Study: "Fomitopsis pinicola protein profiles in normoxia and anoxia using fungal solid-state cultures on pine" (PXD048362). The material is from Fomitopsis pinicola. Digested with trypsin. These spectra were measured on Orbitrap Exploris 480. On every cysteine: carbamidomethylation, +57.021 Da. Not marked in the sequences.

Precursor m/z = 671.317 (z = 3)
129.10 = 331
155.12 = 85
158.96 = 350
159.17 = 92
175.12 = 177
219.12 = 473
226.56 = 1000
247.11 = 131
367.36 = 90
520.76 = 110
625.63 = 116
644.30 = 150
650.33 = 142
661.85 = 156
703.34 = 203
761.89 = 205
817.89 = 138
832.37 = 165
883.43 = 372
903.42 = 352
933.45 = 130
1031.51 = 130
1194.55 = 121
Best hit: M[Oxidation]VNEAEKYKAEDEAAAAR [probable, 90%]
Cleavages seen: 8 of 17; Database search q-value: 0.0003
Peak assignments: 175.12 (y1) | 219.12 (a2) | 247.11 (b2) | 661.85 (y12^2) | 703.34 (y7) | 761.89 (y14^2) | 817.89 (y15-NH3^2) | 832.37 (y8) | 883.43 (y16^2) | 903.42 (y9) | 1031.51 (y10)